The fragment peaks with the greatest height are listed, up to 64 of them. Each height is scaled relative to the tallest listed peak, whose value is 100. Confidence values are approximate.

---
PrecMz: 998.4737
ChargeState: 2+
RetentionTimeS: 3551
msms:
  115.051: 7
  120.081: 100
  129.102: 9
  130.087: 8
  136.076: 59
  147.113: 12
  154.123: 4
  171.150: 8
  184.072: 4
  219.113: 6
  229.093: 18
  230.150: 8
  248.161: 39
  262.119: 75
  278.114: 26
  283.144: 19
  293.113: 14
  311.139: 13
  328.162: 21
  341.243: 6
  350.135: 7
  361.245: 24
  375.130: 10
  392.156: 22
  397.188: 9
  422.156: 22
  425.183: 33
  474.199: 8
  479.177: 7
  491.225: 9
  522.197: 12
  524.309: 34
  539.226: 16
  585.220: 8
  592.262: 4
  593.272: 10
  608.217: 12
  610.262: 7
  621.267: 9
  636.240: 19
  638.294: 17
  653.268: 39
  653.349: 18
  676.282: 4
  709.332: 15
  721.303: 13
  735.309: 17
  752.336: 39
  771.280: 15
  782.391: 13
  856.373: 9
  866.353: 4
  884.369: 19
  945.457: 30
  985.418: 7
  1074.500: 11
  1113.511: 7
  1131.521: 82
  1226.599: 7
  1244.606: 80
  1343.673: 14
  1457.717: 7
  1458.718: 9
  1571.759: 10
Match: [Carbamyl]-AFYNNVLGEYEEYITK
Confidence: 80%
Other possibilities: nothing close
Observed mass: 1994.933 Da
Peak annotations: 147.11 is y_1, 248.16 is y_2, 361.25 is y_3, 524.31 is y_4, 653.35 is y_5, 782.39 is y_6, 945.46 is y_7, 1074.50 is y_8, 1131.52 is y_9, 1244.61 is y_10, 1343.67 is y_11, 1457.72 is y_12, 1571.76 is y_13, 115.05 is b_1, 262.12 is b_2, 425.18 is b_3, 539.23 is b_4, 653.27 is b_5, 752.34 is b_6, 129.10 is y_1-18, 130.09 is y_1-17, 230.15 is y_2-18, 1113.51 is y_9-18, 1226.60 is y_10-18, 522.20 is b_4-17, 636.24 is b_5-17, 735.31 is b_6-17, 397.19 is a_3, 229.09 is int(NN), 278.11 is int(YN), 283.14 is int(FY-28), 293.11 is int(EY), 311.14 is int(FY), 328.16 is int(NNV), 350.14 is int(GEY), 392.16 is int(YNN), 422.16 is int(EYE), 479.18 is int(GEYE), 491.23 is int(YNNV), 585.22 is int(YEEY), 120.08 is Imm-F, 136.08 is Imm-Y, 1458.72 is y_12 13C

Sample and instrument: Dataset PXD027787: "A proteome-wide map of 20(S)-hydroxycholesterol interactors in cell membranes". Material from Mus musculus was analysed. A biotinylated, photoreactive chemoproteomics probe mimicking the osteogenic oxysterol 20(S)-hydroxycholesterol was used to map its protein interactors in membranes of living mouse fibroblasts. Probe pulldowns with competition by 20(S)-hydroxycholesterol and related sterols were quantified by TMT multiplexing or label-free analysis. Experimental condition: strain: NIH3T3; material: cell lysate; extract: biotinylated 20(S)-hydroxycholesterol probe pulldown. Digestion: trypsin. Fragmentation | HCD.